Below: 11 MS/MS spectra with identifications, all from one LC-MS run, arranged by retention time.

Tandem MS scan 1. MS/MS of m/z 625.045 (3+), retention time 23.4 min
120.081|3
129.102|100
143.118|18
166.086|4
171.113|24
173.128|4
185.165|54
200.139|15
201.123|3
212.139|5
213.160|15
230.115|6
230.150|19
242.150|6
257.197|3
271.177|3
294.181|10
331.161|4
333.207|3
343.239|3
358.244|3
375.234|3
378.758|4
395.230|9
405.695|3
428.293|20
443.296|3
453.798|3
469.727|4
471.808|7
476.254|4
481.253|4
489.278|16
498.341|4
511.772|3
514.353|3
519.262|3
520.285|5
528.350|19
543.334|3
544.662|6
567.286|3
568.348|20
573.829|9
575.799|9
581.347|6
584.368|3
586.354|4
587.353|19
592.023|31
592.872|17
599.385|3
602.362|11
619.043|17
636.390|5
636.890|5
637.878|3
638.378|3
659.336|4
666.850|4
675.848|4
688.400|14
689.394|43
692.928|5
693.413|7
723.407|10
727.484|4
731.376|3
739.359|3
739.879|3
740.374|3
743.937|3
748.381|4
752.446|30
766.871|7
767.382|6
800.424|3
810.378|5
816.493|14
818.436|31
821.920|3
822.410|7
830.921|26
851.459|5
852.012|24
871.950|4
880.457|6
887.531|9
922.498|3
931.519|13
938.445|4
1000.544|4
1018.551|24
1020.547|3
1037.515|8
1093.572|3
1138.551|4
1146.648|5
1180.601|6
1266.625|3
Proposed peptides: {"VAAKKTKKSLESINSRL": "99%"}
Taxon: Homo sapiens
Measured neutral mass: 1872.113 Da
Ions assigned:
* 375.23 = y3
* 489.28 = y4
* 602.36 = y5
* 689.39 = y6
* 818.44 = y7
* 931.52 = y8
* 1018.55 = y9
* 1146.65 = y10
* 573.83 = y10 2+
* 637.88 = y11 2+
* 688.40 = y12 2+
* 752.45 = y13 2+
* 816.49 = y14 2+
* 544.66 = y14 3+
* 852.01 = y15 2+
* 568.35 = y15 3+
* 887.53 = y16 2+
* 592.02 = y16 3+
* 171.11 = b2
* 242.15 = b3
* 498.34 = b5
* 599.39 = b6
* 727.48 = b7
* 428.29 = b8 2+
* 471.81 = b9 2+
* 528.35 = b10 2+
* 592.87 = b11 2+
* 636.39 = b12 2+
* 692.93 = b13 2+
* 271.18 = y2-NH3
* 800.42 = y7-H2O
* 1000.54 = y9-H2O
* 743.94 = y13-NH3 2+
* 143.12 = a2
* 619.04 = prec-H2O 3+
* 173.13 = internal SL-CO
* 200.14 = internal AK
* 201.12 = internal SL
* 212.14 = internal KT-H2O
* 230.15 = internal KT
* 257.20 = internal KK
* 358.24 = internal KKT
* 636.89 = b12 2+ 13C
* 638.38 = y11 2+ 13C
Looks chimeric with: IVKSQHSGNAQVTQTKF, charge 3, m/z 625.00; its peaks: y1 166.09, b2 213.16, y2 294.18, y3 395.23, y6 723.41, y7 851.46, y8 922.50, y11 1180.60

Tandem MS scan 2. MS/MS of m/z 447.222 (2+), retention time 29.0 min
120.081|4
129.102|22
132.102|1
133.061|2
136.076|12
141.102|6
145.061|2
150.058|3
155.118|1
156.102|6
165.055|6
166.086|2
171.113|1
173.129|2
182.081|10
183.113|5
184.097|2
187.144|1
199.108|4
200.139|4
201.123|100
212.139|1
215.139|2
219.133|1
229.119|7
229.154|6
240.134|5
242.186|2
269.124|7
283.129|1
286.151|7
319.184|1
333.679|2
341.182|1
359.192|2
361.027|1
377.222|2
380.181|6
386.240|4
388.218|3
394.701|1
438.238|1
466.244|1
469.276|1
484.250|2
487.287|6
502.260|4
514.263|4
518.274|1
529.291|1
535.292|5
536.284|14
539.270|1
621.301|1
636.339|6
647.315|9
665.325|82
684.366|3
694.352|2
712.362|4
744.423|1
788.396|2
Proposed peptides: {"DIERPTY": "99%"}
Measured neutral mass: 892.429 Da
Ions assigned:
* 182.08 = y1
* 283.13 = y2
* 380.18 = y3
* 536.28 = y4
* 665.33 = y5
* 229.12 = b2
* 514.26 = b4
* 712.36 = b6
* 518.27 = y4-H2O
* 647.32 = y5-H2O
* 694.35 = b6-H2O
* 201.12 = a2
* 684.37 = a6
* 171.11 = internal PT-CO
* 199.11 = internal PT
* 286.15 = internal ER
* 484.25 = internal ERPT
* 136.08 = immonium Y

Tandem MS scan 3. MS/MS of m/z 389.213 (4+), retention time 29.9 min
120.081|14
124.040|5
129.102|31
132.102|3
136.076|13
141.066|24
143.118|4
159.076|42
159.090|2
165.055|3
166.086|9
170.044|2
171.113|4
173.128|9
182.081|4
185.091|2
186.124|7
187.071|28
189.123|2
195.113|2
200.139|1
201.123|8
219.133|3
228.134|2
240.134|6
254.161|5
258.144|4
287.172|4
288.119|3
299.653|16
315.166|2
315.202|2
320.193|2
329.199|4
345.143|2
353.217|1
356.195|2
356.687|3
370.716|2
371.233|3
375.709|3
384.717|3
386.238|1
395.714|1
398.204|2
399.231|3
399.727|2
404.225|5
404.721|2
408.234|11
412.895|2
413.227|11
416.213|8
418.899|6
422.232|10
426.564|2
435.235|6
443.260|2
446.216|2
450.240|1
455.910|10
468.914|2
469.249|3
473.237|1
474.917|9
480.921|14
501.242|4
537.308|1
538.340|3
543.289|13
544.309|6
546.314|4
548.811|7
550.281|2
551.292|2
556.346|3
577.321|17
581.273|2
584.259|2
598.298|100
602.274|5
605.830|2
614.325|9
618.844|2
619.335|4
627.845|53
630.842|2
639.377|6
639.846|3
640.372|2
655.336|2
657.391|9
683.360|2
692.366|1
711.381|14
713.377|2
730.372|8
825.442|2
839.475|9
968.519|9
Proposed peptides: {"LGETGKEKLPRYY": "99%"}
Taxon: Homo sapiens
Measured neutral mass: 1552.823 Da
Ions assigned:
* 182.08 = y1
* 345.14 = y2
* 501.24 = y3
* 598.30 = y4
* 299.65 = y4 2+
* 711.38 = y5
* 356.20 = y5 2+
* 839.48 = y6
* 968.52 = y7
* 548.81 = y8 2+
* 577.32 = y9 2+
* 627.85 = y10 2+
* 418.90 = y10 3+
* 692.37 = y11 2+
* 480.92 = y12 3+
* 171.11 = b2
* 422.23 = b8 2+
* 581.27 = y4-NH3
* 618.84 = y10-H2O 2+
* 619.34 = y10-NH3 2+
* 683.36 = y11-H2O 2+
* 825.44 = b8-H2O
* 413.23 = b8-H2O 2+
* 143.12 = a2
* 141.07 = internal TG-H2O
* 159.08 = internal TG
* 186.12 = internal GK
* 187.07 = internal GE
* 240.13 = internal KE-H2O
* 254.16 = internal PR
* 258.14 = internal KE
* 287.17 = internal TGK
* 288.12 = internal GET
* 315.17 = internal GKE
* 386.24 = internal KEK
* 416.21 = internal ETGK
* 443.26 = internal GKEK
* 136.08 = immonium Y

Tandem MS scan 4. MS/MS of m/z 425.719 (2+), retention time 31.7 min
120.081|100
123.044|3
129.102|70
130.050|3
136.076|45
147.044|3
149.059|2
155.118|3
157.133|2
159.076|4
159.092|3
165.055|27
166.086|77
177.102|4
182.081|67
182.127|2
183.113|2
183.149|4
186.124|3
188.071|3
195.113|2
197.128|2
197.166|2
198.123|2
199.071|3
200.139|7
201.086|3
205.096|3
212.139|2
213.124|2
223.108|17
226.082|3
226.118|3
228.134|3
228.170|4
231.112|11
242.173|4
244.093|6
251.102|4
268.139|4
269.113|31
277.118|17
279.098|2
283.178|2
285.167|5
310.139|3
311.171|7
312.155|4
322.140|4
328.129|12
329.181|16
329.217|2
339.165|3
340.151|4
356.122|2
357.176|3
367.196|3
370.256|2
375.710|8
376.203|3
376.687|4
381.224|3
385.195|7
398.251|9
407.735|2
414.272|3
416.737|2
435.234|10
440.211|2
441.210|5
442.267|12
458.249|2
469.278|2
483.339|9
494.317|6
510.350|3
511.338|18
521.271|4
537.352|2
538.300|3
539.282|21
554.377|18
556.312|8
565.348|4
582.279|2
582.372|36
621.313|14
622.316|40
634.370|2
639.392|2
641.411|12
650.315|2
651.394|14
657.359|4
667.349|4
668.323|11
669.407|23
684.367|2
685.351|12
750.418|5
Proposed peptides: {"KAELNEF": "98%"}
Taxon: Homo sapiens
Measured neutral mass: 849.423 Da
Ions assigned:
* 166.09 = y1
* 200.14 = b2
* 329.18 = b3
* 442.27 = b4
* 556.31 = b5
* 685.35 = b6
* 277.12 = y2-H2O
* 182.13 = b2-H2O
* 183.11 = b2-NH3
* 311.17 = b3-H2O
* 312.16 = b3-NH3
* 213.12 = b4-NH3 2+
* 538.30 = b5-H2O
* 539.28 = b5-NH3
* 668.32 = b6-NH3
* 414.27 = a4
* 657.36 = a6
* 339.17 = internal ELN-H2O
* 357.18 = internal ELN
* 120.08 = immonium F

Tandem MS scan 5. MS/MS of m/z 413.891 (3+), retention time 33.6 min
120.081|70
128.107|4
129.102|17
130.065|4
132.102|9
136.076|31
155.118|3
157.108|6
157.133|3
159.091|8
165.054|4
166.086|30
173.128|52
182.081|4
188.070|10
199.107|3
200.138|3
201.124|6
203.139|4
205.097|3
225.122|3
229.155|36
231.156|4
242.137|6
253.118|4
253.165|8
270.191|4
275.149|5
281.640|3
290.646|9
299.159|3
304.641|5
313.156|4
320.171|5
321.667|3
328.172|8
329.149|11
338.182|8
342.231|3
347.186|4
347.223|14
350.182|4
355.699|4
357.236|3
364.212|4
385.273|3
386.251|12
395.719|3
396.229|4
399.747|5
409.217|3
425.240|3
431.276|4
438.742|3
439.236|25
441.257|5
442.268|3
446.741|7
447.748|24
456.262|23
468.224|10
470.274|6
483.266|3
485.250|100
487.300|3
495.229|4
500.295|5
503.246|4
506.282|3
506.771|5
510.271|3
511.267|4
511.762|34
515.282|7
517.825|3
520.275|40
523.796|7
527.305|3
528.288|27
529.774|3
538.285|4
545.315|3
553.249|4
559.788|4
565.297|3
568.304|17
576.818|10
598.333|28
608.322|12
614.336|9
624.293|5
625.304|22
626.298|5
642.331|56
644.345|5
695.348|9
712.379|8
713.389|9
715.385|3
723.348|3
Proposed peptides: {"SIRGNNIRYF": "99%"}
Taxon: Homo sapiens
Measured neutral mass: 1238.651 Da
Ions assigned:
* 166.09 = y1
* 329.15 = y2
* 485.25 = y3
* 598.33 = y4
* 712.38 = y5
* 520.28 = y8 2+
* 347.19 = y8 3+
* 576.82 = y9 2+
* 201.12 = b2
* 528.29 = b5
* 642.33 = b6
* 321.67 = b6 2+
* 456.26 = b8 2+
* 468.22 = y3-NH3
* 695.35 = y5-NH3
* 511.76 = y8-NH3 2+
* 568.30 = y9-NH3 2+
* 511.27 = b5-NH3
* 625.30 = b6-NH3
* 313.16 = b6-NH3 2+
* 447.75 = b8-NH3 2+
* 173.13 = a2
* 500.30 = a5
* 614.34 = a6
* 270.19 = internal IR
* 320.17 = internal RY
* 328.17 = internal RGN
* 441.26 = internal IRGN
* 120.08 = immonium F
* 136.08 = immonium Y

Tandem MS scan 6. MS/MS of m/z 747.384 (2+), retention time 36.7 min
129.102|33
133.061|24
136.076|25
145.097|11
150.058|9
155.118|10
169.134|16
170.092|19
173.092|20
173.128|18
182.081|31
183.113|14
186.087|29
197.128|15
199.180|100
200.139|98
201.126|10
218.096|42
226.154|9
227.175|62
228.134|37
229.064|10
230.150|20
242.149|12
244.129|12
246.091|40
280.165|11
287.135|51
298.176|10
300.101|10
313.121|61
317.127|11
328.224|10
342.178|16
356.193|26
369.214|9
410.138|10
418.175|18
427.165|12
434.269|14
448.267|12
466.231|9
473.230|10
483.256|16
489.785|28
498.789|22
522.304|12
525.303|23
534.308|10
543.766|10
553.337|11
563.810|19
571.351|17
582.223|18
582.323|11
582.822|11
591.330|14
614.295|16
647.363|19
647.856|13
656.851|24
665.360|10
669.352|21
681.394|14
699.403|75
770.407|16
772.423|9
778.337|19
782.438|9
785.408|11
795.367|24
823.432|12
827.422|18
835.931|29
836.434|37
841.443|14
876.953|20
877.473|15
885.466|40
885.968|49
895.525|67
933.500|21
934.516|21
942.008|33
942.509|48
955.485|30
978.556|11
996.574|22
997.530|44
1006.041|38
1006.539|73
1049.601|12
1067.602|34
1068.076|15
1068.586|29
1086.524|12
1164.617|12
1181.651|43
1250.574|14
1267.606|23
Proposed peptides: {"ILTKDQPVTANMY": "99%"}
Taxon: Homo sapiens
Measured neutral mass: 1492.753 Da
Ions assigned:
* 182.08 = y1
* 313.12 = y2
* 427.17 = y3
* 795.37 = y7
* 1267.61 = y11
* 227.18 = b2
* 328.22 = b3
* 699.40 = b6
* 895.53 = b8
* 448.27 = b8 2+
* 996.57 = b9
* 498.79 = b9 2+
* 1067.60 = b10
* 534.31 = b10 2+
* 1181.65 = b11
* 591.33 = b11 2+
* 656.85 = b12 2+
* 410.14 = y3-NH3
* 582.22 = y5-NH3
* 778.34 = y7-NH3
* 1250.57 = y11-NH3
* 553.34 = b5-H2O
* 681.39 = b6-H2O
* 978.56 = b9-H2O
* 489.79 = b9-H2O 2+
* 1049.60 = b10-H2O
* 525.30 = b10-H2O 2+
* 1164.62 = b11-NH3
* 582.32 = b11-H2O 2+
* 582.82 = b11-NH3 2+
* 199.18 = a2
* 280.17 = internal PVT-H2O
* 287.14 = internal TAN
* 298.18 = internal PVT
* 317.13 = internal ANM
* 369.21 = internal PVTA
* 418.18 = internal TANM
* 483.26 = internal PVTAN
* 614.30 = internal PVTANM
* 136.08 = immonium Y

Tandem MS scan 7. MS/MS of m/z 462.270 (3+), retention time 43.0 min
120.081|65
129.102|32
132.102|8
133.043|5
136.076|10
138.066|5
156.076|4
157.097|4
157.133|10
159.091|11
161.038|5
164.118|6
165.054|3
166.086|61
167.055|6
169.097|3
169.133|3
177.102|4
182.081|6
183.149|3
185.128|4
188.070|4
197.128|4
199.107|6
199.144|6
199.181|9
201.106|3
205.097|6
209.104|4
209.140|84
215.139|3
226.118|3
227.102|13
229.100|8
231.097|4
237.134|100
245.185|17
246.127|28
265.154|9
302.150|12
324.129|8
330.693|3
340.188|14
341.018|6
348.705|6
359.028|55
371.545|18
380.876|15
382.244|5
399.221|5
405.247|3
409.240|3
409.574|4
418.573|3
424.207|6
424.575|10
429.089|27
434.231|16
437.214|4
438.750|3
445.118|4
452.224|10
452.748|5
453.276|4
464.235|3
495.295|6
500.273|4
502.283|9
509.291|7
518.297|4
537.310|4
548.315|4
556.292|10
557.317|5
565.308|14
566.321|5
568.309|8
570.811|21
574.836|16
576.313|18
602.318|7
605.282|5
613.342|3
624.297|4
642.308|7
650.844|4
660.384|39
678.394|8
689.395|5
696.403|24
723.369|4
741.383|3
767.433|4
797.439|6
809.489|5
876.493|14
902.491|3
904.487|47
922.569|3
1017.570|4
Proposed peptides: {"HVPELIKDAHLL": "99%"}
Taxon: Homo sapiens
Measured neutral mass: 1383.788 Da
Ions assigned:
* 132.10 = y1
* 245.19 = y2
* 382.24 = y3
* 453.28 = y4
* 568.31 = y5
* 696.40 = y6
* 348.71 = y6 2+
* 809.49 = y7
* 405.25 = y7 2+
* 922.57 = y8
* 574.84 = y10 2+
* 237.13 = b2
* 576.31 = b5
* 689.40 = b6
* 502.28 = b9 2+
* 570.81 = b10 2+
* 678.39 = y6-H2O
* 340.19 = y6-NH3 2+
* 566.32 = y10-NH3 2+
* 209.14 = a2
* 548.32 = a5
* 324.13 = internal DAH
* 437.21 = internal DAHL
* 452.22 = internal KDAH

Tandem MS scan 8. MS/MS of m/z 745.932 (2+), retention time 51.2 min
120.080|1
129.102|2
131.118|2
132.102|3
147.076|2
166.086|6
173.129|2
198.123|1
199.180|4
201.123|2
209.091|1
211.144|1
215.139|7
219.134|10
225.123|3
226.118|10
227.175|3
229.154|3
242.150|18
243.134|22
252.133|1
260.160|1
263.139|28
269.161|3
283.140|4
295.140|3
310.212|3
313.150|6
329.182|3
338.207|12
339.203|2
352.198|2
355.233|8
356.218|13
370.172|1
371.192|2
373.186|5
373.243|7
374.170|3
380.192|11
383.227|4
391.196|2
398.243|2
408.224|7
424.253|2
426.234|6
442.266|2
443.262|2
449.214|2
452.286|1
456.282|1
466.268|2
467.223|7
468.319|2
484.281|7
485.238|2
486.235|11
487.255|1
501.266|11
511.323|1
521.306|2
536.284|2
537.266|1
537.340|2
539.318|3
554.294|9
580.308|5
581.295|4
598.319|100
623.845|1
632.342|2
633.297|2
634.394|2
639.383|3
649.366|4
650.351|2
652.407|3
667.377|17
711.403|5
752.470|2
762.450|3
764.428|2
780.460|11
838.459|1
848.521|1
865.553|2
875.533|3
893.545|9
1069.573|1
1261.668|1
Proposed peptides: {"ILPQSIQLPPGQSL": "98%"}
Taxon: Homo sapiens
Measured neutral mass: 1489.849 Da
Ions assigned:
* 132.10 = y1
* 219.13 = y2
* 501.27 = y5
* 598.32 = y6
* 711.40 = y7
* 227.18 = b2
* 452.29 = b4
* 539.32 = b5
* 652.41 = b6
* 780.46 = b7
* 893.55 = b8
* 201.12 = y2-H2O
* 329.18 = y3-H2O
* 580.31 = y6-H2O
* 581.30 = y6-NH3
* 521.31 = b5-H2O
* 634.39 = b6-H2O
* 762.45 = b7-H2O
* 875.53 = b8-H2O
* 199.18 = a2
* 511.32 = a5
* 752.47 = a7
* 865.55 = a8
* 252.13 = internal PPG
* 283.14 = internal PGQ
* 295.14 = internal PQS-H2O
* 313.15 = internal PQS
* 339.20 = internal LPQ
* 355.23 = internal IQL
* 370.17 = internal PGQS
* 380.19 = internal PPGQ
* 426.23 = internal LPQS
* 442.27 = internal SIQL
* 467.22 = internal PPGQS
* 554.29 = internal PQSIQ
* 667.38 = internal PQSIQL

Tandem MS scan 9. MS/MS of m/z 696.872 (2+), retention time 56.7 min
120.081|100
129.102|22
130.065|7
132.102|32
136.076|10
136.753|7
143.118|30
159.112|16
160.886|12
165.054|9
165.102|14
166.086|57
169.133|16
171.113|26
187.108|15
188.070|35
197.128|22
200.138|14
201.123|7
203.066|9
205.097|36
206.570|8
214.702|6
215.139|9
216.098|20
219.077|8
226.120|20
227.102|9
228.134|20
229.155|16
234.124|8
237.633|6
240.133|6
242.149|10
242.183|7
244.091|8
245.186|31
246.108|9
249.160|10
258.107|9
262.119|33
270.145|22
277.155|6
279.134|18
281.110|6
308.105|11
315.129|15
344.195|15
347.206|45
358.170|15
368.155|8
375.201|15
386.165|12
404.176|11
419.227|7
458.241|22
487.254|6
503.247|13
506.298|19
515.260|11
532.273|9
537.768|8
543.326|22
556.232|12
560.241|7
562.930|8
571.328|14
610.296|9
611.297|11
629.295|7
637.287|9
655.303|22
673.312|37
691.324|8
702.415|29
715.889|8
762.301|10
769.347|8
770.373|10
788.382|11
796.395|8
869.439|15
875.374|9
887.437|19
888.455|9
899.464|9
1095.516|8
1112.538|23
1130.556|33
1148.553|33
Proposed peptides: {"VSGTSASTPVFGGIL": "99%"}
Taxon: Homo sapiens
Measured neutral mass: 1391.729 Da
Ions assigned:
* 132.10 = y1
* 245.19 = y2
* 506.30 = y5
* 702.42 = y7
* 187.11 = b2
* 503.25 = b6
* 691.32 = b8
* 788.38 = b9
* 887.44 = b10
* 1148.55 = b13
* 226.12 = b3-H2O
* 673.31 = b8-H2O
* 770.37 = b9-H2O
* 869.44 = b10-H2O
* 1130.56 = b13-H2O
* 159.11 = a2
* 228.13 = internal GGI
* 246.11 = internal SGT
* 262.12 = internal FGG
* 344.20 = internal PVF
* 375.20 = internal FGGI
* 458.24 = internal PVFGG
* 120.08 = immonium F

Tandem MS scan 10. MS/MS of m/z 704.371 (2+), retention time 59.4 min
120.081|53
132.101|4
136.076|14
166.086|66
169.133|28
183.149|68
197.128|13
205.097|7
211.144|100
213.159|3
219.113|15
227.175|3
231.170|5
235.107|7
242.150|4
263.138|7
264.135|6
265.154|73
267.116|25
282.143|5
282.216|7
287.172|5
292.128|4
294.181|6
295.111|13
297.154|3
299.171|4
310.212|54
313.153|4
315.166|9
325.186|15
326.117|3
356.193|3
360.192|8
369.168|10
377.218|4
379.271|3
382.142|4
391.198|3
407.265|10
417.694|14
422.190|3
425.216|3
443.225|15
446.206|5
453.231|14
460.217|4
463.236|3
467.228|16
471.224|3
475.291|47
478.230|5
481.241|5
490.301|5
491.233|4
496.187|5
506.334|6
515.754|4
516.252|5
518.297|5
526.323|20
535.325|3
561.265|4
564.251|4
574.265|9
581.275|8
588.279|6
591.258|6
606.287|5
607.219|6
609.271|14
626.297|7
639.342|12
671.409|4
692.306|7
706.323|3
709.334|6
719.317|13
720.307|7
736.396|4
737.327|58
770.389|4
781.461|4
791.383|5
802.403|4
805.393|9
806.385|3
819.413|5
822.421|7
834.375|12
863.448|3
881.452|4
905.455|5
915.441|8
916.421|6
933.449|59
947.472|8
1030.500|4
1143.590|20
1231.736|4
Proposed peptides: {"YMSGGLQPVPIVF": "99%"}
Taxon: Homo sapiens
Measured neutral mass: 1406.727 Da
Ions assigned:
* 166.09 = y1
* 265.15 = y2
* 475.29 = y4
* 671.41 = y6
* 295.11 = b2
* 382.14 = b3
* 496.19 = b5
* 609.27 = b6
* 737.33 = b7
* 834.38 = b8
* 933.45 = b9
* 1030.50 = b10
* 1143.59 = b11
* 591.26 = b6-H2O
* 719.32 = b7-H2O
* 720.31 = b7-NH3
* 915.44 = b9-H2O
* 916.42 = b9-NH3
* 267.12 = a2
* 581.28 = a6
* 709.33 = a7
* 806.39 = a8
* 905.46 = a9
* 169.13 = internal PV-CO
* 183.15 = internal PI-CO
* 197.13 = internal PV
* 211.14 = internal PI
* 213.16 = internal IV
* 242.15 = internal LQ
* 294.18 = internal PVP
* 299.17 = internal GLQ
* 310.21 = internal VPI
* 315.17 = internal SGGL
* 325.19 = internal QPV
* 356.19 = internal GGLQ
* 407.27 = internal PVPI
* 506.33 = internal PVPIV
* 120.08 = immonium F
* 136.08 = immonium Y

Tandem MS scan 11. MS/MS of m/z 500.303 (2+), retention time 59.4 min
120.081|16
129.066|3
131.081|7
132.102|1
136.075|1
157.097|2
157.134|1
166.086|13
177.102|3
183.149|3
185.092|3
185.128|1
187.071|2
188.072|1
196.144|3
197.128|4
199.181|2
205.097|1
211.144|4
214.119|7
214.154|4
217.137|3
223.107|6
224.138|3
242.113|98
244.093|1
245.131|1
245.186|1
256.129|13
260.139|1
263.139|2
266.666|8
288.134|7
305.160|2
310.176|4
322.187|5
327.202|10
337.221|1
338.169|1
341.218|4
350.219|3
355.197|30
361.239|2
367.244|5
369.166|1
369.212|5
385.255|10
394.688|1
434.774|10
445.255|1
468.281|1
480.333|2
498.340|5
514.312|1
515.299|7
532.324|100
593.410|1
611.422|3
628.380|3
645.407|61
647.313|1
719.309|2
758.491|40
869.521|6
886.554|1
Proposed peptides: {"(ac)-AQILPIRF": "99%"}
Taxon: Homo sapiens
Measured neutral mass: 998.591 Da
Ions assigned:
* 166.09 = y1
* 322.19 = y2
* 532.32 = y4
* 266.67 = y4 2+
* 645.41 = y5
* 758.49 = y6
* 886.55 = y7
* 242.11 = b2
* 355.20 = b3
* 468.28 = b4
* 305.16 = y2-NH3
* 514.31 = y4-H2O
* 515.30 = y4-NH3
* 628.38 = y5-NH3
* 869.52 = y7-NH3
* 338.17 = b3-NH3
* 214.12 = a2
* 327.20 = a3
* 183.15 = internal LP-CO
* 211.14 = internal LP
* 367.24 = internal PIR
* 120.08 = immonium F

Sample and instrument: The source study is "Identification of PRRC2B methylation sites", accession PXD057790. Material from Homo sapiens was analysed. The study asks whether arginines in the RG-rich regions of the human RNA-binding protein PRRC2B are methylated. HA-tagged PRRC2B was immunoprecipitated from transfected HEK 293T cells, digested with chymotrypsin and analysed by LC-MS/MS to map methylated arginines. Sample details: strain: HEK 293T; extract: chymotrypsin digest. Protease for the digest: chymotrypsin. Mass spectrometer Q Exactive, fragmentation HCD.